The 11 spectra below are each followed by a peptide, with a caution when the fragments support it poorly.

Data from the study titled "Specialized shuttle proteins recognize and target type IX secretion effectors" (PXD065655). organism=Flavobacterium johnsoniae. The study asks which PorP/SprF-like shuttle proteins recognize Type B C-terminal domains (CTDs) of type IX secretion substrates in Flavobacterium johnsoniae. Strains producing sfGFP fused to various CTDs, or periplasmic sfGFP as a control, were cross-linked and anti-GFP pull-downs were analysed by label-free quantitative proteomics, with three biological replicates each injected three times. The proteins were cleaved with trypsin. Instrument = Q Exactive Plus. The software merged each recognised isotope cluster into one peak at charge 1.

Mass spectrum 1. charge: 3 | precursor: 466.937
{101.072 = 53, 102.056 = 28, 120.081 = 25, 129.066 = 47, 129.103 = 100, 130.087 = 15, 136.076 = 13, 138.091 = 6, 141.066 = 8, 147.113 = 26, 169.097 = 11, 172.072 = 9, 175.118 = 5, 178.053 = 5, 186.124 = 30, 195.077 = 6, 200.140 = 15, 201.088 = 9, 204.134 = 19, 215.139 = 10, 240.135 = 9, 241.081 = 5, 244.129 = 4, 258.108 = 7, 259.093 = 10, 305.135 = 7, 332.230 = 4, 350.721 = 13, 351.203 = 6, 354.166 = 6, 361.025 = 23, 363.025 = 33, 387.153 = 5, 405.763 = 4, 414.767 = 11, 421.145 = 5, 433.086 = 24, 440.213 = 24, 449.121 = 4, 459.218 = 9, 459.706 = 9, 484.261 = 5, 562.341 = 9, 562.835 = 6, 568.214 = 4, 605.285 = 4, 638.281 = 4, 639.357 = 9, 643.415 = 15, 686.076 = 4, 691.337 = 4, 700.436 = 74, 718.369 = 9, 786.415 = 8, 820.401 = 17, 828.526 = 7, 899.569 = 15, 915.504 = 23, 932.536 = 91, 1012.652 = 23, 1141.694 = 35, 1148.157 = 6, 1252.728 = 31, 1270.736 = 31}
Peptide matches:
1. GAEELAKPATVK(cam)K (75%)
2. none of these (25%)
Peak annotations:
ion	m/z
a(2)	101.072
Imm-E	102.056
b(2)	129.066
y(1)-H2O	129.103
y(1)-NH3	130.087
y(1)	147.113
b(3)	258.108
y(2)	332.230
y(6)^2	350.721
b(4)	387.153
y(7)-H2O^2	405.763
y(7)^2	414.767
y(10)-H2O^2	562.341
y(10)-NH3^2	562.835
y(6)	700.436
y(7)	828.526
y(8)	899.569
y(9)	1012.652
y(10)	1141.694
y(11)-H2O	1252.728
y(11)	1270.736

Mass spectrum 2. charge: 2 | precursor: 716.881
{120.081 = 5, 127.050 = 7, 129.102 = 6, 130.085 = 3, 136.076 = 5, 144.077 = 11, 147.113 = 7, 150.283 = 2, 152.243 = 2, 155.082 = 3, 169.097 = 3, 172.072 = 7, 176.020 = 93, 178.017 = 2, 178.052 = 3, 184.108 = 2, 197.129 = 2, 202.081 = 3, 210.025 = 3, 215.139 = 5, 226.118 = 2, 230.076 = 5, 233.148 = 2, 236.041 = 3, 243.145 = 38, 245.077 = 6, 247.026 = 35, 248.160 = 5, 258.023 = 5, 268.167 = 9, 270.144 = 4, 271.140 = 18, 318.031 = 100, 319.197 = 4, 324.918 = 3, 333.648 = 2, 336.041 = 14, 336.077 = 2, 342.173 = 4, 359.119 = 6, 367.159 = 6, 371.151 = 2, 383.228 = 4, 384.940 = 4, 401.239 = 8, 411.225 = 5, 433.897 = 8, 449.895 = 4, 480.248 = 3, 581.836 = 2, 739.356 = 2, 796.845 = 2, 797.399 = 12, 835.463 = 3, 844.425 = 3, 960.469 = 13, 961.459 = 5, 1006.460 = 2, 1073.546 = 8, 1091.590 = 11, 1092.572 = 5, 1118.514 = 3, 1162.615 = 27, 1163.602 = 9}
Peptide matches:
1. (cam)-NVAGAQANFALATK (90%)
Bond coverage: 7 of 13
Protein: Tetratricopeptide repeat-containing protein (SAMN05444388_1117, A0A1M5T6F1)
Protein's organism: Flavobacterium johnsoniae
Peak annotations:
ion	m/z
Imm-F	120.081
y(1)-H2O	129.102
y(1)-NH3	130.085
a(1)	144.077
y(1)	147.113
b(1)	172.072
a(2)	243.145
y(2)	248.160
b(2)	271.140
y(3)	319.197
b(3)	342.173
y(8)	835.463
y(11)	1091.590
y(12)	1162.615

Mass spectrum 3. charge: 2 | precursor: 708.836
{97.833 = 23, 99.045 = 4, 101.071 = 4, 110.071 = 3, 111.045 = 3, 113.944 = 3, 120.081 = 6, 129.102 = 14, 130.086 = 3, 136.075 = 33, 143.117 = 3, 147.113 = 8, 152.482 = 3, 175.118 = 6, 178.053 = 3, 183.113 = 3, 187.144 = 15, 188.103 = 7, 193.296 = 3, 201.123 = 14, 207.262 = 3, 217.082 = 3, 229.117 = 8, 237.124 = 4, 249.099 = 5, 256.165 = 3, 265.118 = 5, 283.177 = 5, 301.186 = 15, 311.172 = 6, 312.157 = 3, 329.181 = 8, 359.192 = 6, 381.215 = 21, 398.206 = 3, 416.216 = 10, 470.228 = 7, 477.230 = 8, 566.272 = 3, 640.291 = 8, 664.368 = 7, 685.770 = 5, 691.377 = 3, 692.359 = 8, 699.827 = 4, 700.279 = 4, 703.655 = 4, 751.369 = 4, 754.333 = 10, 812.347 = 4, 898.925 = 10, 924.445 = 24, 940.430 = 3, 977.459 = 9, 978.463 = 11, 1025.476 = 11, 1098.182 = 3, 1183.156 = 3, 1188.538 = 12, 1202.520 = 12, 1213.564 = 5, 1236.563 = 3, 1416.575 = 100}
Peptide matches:
1. EVYTGLNYGTD(cam)K (70%)
2. none of these (30%)
Peak annotations:
ion	m/z
y(1)-H2O	129.102
y(1)-NH3	130.086
Imm-Y	136.075
y(1)	147.113
a(2)	201.123
b(2)	229.117
y(4)	477.230
y(5)	640.291
p-H2O^2	699.827
y(6)	754.333
y(8)	924.445
b(8)	940.430
y(9)	1025.476
y(10)	1188.538

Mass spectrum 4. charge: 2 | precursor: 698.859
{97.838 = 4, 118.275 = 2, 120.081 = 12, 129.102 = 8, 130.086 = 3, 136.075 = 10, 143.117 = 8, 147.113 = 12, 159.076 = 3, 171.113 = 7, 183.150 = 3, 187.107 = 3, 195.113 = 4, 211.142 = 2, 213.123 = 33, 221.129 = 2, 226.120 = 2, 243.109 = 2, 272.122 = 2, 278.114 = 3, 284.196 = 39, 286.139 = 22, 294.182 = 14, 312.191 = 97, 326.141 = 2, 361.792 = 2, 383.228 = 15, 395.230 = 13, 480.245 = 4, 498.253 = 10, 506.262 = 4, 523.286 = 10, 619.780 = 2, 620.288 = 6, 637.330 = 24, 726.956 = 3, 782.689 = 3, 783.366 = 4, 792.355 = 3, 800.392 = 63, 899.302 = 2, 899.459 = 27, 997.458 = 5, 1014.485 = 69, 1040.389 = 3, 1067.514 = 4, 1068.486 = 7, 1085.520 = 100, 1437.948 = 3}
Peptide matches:
1. (fo)-LAVADVYNQTFK (85%)
2. none of these (15%)
Bond coverage: 10 of 11
Peak annotations:
ion	m/z
Imm-F	120.081
y(1)-H2O	129.102
y(1)-NH3	130.086
Imm-Y	136.075
int AV-CO	143.117
y(1)	147.113
int AV	171.113
b(2)-H2O	195.113
b(2)	213.123
int NQ	243.109
int YN	278.114
a(3)	284.196
int VAD	286.139
y(2)	294.182
b(3)	312.191
b(4)	383.228
y(3)	395.230
b(5)-H2O	480.245
b(5)	498.253
y(4)-NH3	506.262
y(4)	523.286
y(5)	637.330
y(6)-NH3	783.366
y(6)	800.392
y(7)	899.459
y(8)-NH3	997.458
y(8)	1014.485
y(9)-H2O	1067.514
y(9)	1085.520

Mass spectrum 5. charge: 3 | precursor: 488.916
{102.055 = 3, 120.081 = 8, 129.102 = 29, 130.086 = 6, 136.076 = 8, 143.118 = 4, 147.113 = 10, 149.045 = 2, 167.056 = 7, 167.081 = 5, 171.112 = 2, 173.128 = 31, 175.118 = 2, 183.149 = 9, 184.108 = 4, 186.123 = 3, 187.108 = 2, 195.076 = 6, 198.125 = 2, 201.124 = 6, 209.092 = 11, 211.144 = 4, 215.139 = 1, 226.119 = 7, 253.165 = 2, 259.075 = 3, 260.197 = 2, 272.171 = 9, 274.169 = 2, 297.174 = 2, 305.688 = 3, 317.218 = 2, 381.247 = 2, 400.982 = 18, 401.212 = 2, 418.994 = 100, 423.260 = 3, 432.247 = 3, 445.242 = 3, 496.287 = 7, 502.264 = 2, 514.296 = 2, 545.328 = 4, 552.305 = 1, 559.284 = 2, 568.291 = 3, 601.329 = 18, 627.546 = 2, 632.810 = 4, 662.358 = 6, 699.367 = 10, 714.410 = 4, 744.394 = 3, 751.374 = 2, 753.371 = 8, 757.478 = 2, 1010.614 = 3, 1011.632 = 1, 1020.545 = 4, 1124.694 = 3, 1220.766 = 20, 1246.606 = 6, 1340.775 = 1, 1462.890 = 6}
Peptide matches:
1. SLEDYIK(cam)NPSNK (70%)
2. none of these (30%)
Peak annotations:
ion	m/z
Imm-E	102.055
y(1)-H2O	129.102
y(1)-NH3	130.086
Imm-Y	136.076
y(1)	147.113
a(2)	173.128
b(2)	201.124
y(4)	445.242
y(8)-NH3^2	502.264
y(5)	559.284
y(9)^2	568.291
y(10)^2	632.810
y(6)	744.394
y(8)	1020.545
y(10)-H2O	1246.606

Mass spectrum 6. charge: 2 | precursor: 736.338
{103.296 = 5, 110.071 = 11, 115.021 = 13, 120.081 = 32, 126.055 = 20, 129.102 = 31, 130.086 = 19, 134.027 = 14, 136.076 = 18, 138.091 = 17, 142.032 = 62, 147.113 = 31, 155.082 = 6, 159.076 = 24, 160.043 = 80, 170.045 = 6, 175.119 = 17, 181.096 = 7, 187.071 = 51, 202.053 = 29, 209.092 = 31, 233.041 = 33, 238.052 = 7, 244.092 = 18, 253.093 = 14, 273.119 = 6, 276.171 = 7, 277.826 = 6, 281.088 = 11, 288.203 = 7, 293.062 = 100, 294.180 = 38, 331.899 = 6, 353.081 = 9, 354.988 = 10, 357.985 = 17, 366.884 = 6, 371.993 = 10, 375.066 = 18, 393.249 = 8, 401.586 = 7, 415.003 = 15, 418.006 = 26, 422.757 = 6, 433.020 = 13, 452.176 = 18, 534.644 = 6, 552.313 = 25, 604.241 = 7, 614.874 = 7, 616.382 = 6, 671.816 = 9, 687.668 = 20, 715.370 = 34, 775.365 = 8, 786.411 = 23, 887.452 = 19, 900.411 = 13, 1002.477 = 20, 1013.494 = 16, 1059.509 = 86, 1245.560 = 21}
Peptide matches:
1. EPGEGS(fo)TAYTYIR (85%)
2. none of these (15%)
Bond coverage: 10 of 12
Peak annotations:
ion	m/z
Imm-Y	136.076
y(1)	175.119
b(2)-H2O	209.092
int GEG	244.092
y(2)	288.203
b(5)-H2O	452.176
y(4)	552.313
y(12)^2	671.816
y(5)	715.370
y(6)	786.411
y(7)	887.452
y(8)	1002.477
y(9)	1059.509
y(11)	1245.560

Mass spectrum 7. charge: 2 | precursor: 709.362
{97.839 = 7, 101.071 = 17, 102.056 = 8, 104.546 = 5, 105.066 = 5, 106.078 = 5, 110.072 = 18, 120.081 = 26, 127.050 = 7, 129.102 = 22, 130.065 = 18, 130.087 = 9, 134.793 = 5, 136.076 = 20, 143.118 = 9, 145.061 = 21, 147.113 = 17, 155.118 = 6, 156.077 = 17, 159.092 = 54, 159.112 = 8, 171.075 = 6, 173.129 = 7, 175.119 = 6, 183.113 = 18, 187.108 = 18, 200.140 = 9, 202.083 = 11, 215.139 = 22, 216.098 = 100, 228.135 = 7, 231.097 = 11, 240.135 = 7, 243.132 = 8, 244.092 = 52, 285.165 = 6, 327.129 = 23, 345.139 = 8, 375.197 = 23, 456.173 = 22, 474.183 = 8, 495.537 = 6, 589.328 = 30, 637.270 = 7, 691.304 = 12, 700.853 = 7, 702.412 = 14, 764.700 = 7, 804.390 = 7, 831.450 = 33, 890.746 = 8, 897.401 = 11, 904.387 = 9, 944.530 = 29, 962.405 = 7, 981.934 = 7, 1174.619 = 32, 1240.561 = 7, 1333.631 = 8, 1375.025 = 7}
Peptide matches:
1. D(cam)ATEIEITLNNK (45%)
2. (cam)-DATEIEITLNNK (30%)
3. none of these (25%)
Peak annotations for the first candidate:
ion	m/z
Imm-E	102.056
y(1)-H2O	129.102
y(1)-NH3	130.087
a(1)	145.061
y(1)	147.113
int LN-CO	200.140
int IT	215.139
a(2)	216.098
int LN	228.135
int TE	231.097
int EI	243.132
b(2)	244.092
b(3)-H2O	327.129
b(3)	345.139
y(3)	375.197
b(4)-H2O	456.173
b(4)	474.183
y(5)	589.328
p-NH3^2	700.853
y(6)	702.412
y(7)	831.450
y(8)	944.530
y(10)	1174.619

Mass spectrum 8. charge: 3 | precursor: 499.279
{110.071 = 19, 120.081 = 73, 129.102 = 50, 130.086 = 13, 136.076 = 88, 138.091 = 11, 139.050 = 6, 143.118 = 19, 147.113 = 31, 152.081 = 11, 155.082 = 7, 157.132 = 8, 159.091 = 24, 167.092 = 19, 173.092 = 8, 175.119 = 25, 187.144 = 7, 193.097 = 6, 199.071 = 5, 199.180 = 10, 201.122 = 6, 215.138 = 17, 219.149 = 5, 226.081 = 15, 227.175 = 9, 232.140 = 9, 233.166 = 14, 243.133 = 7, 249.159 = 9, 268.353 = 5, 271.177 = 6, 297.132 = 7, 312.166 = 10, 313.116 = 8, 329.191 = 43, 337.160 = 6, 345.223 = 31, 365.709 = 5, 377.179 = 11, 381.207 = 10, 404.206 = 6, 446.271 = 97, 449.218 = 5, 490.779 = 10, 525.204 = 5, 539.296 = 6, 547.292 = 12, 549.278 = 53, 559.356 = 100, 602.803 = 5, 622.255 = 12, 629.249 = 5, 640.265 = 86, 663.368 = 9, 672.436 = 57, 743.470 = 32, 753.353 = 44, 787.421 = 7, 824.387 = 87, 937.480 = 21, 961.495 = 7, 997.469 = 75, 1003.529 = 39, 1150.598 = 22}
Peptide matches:
1. H(cam)AASSELAIITIGR (40%)
2. (cam)-HAASSELAIITIGR (20%)
3. HAASSE(cam)LAIITIGR (5%)
4. none of these (35%)
Peak annotations for the first candidate:
ion	m/z
Imm-H	110.071
a(1)	167.092
y(1)	175.119
int IT-CO	187.144
int II-CO	199.180
int IT	215.138
int II	227.175
y(2)	232.140
int EL	243.133
y(5)-H2O^2	271.177
b(3)	337.160
y(3)	345.223
b(7)^2	377.179
y(4)	446.271
y(5)	559.356
b(6)-H2O	622.255
b(6)	640.265
y(6)	672.436
y(7)	743.470
b(7)	753.353
b(8)	824.387
b(9)	937.480

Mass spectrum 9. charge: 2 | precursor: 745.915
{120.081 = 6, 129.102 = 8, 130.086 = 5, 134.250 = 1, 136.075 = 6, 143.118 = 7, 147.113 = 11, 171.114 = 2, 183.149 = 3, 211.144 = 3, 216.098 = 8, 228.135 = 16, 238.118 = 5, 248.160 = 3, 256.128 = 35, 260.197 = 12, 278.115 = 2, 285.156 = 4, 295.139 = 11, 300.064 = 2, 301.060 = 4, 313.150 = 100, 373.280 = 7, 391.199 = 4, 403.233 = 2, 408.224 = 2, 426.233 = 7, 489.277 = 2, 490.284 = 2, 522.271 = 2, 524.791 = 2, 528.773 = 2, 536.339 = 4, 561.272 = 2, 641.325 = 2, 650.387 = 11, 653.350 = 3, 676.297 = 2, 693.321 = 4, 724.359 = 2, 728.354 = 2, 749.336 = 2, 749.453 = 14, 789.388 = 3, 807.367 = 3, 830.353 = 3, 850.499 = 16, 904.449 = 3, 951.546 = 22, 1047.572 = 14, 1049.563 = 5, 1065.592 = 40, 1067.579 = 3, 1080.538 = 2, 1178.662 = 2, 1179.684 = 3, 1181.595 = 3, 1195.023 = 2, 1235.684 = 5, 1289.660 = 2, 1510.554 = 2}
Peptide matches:
1. (fo)-NLGLNTTVNYILK (85%)
2. none of these (15%)
Bond coverage: 11 of 12
Protein: Transporter (SAMN05444388_102590, A0A1M5JLB0)
Protein's organism: Flavobacterium johnsoniae
Peak annotations:
ion	m/z
y(1)-H2O	129.102
y(1)-NH3	130.086
Imm-Y	136.075
int LG-CO	143.118
y(1)	147.113
int LG	171.114
int NT	216.098
a(2)	228.135
b(2)-H2O	238.118
b(2)	256.128
y(2)	260.197
a(3)	285.156
b(3)-H2O	295.139
b(3)	313.150
y(3)	373.280
int NYI	391.199
b(4)-H2O	408.224
b(4)	426.233
b(5)-H2O	522.271
y(9)-NH3^2	524.791
y(4)	536.339
b(6)	641.325
y(5)	650.387
b(7)-H2O	724.359
y(6)	749.453
y(7)	850.499
y(8)	951.546
y(9)-H2O	1047.572
y(9)	1065.592
y(10)	1178.662
y(11)	1235.684

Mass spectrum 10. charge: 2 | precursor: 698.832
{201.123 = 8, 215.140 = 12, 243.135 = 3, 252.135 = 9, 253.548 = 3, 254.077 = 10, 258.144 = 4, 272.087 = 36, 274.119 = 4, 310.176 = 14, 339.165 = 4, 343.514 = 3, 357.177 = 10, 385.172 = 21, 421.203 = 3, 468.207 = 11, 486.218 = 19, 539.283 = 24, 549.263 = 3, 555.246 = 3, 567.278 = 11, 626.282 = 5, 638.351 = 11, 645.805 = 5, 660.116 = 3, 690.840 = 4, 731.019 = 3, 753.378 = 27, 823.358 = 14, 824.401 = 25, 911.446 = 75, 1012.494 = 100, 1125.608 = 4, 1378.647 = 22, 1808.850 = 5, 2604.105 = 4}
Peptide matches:
1. (fo)-QDLTSADVTQYK (90%)
Bond coverage: 7 of 11
Peak annotations:
ion	m/z
int VT	201.123
int LT	215.140
b(2)-H2O	254.077
b(2)	272.087
y(2)	310.176
a(3)	357.177
b(3)	385.172
y(3)-NH3	421.203
b(4)-H2O	468.207
b(4)	486.218
y(4)	539.283
b(5)-H2O	555.246
b(6)-H2O	626.282
y(5)	638.351
y(6)	753.378
y(8)	911.446
y(9)	1012.494

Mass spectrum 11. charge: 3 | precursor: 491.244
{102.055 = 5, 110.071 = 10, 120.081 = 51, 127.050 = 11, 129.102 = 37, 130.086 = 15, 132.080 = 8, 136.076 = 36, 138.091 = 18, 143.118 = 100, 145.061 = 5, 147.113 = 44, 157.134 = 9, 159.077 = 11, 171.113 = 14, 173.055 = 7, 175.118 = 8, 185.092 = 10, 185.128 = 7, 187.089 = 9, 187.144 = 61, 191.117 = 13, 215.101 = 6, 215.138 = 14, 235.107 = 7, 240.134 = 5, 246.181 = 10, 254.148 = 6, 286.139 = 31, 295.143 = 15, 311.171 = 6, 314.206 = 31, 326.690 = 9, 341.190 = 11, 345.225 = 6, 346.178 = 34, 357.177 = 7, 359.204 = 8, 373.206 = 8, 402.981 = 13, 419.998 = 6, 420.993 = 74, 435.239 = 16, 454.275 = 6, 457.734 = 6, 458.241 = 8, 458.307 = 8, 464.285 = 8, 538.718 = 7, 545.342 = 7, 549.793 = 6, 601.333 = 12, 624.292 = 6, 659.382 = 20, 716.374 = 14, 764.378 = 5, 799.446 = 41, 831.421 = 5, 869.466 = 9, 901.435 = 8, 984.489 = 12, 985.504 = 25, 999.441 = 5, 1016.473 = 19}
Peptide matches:
1. GDLAVDANN(deam)HFGIK (95%)
Bond coverage: 7 of 13
Protein: Peptidoglycan hydrolase (SAMN05444388_11381, A0A1M5UBY8)
Protein's organism: Flavobacterium johnsoniae
Peak annotations:
ion	m/z
Imm-H	110.071
Imm-F	120.081
y(1)-H2O	129.102
y(1)-NH3	130.086
a(2)	145.061
y(1)	147.113
b(2)	173.055
b(3)	286.139
b(4)	357.177
y(4)	464.285
b(7)-H2O	624.292
y(6)	716.374
y(9)-NH3	999.441
y(9)	1016.473